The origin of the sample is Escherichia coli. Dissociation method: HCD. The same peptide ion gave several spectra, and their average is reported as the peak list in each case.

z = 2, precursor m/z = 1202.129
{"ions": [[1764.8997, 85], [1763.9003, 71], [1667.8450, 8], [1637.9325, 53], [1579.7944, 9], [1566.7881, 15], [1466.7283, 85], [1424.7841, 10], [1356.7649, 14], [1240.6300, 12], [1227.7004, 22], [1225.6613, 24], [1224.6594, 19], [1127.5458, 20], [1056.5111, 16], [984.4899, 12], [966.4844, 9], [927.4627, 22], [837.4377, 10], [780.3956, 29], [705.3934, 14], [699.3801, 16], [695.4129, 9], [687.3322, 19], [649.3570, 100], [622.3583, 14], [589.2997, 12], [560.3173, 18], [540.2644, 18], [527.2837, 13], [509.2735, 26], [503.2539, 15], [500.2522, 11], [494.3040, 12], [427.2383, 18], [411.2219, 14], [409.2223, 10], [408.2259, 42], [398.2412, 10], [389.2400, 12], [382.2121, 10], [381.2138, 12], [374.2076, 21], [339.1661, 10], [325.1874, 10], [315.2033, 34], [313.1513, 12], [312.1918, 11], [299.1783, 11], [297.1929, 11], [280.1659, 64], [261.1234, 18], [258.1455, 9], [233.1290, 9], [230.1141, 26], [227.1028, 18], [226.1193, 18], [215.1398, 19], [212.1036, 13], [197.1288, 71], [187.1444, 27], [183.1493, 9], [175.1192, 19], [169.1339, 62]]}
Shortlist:
#1 TIPVTQPSLPELAEFMPYLEK: very high
Elemental formula: C112H175N23O33S
Cleavages seen: 12 of 20
Assigned peaks:
389.2400 y3 +LEK
649.3570 y5 +PY
780.3956 y6 +M
927.4627 y7 +F
1056.5111 y8 +E
1127.5458 y9 +A
1240.6300 y10 +L
1466.7283 y12 +PE
1579.7944 y13 +L
1763.9003 y15 +PS
215.1398 b2 +TI
312.1918 b3 +P
258.1455 y2-18
197.1288 b2-18
494.3040 b5-18
622.3583 b6-18
187.1444 a2
313.1513 internal QPS
374.2076 internal PYL
411.2219 internal PELA
503.2539 internal PYLE
540.2644 internal PELAE
687.3322 internal PELAEF
1764.8997 y15 M+1